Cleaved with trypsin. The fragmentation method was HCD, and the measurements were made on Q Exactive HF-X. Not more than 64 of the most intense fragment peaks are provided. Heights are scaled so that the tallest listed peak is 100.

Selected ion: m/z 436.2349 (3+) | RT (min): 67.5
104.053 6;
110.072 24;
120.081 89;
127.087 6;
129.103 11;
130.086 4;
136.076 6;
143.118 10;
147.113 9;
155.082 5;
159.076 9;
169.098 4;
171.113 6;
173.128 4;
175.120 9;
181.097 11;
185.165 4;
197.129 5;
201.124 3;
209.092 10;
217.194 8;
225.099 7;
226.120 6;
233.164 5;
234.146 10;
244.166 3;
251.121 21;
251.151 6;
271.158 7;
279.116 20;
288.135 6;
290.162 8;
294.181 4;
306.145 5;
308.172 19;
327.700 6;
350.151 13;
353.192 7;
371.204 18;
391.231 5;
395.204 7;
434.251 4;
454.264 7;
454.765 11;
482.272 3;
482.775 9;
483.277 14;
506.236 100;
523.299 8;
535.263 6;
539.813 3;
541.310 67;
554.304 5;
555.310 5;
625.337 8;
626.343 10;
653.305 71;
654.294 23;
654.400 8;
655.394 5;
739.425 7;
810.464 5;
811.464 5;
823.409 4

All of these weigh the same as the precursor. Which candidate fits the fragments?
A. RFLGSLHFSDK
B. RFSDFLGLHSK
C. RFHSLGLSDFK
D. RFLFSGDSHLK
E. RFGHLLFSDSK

B, peptide RFSDFLGLHSK.

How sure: very strong
Labelled peaks: 506.236 = b4, 120.081 = immonium F, 653.305 = b5, 541.310 = y5, 110.072 = immonium H, 308.172 = int GLH, 371.204 = y3, 129.103 = y1-H2O, 234.146 = y2, 143.118 = int LG-CO, 147.113 = y1, 654.400 = y6, 523.299 = y5-H2O, 225.099 = int HS, 353.192 = y3-H2O, 395.204 = int GLHS, 271.158 = y5^2, 171.113 = int LG, 251.151 = int LH, 327.700 = y6^2, 130.086 = y1-NH3, 823.409 = b7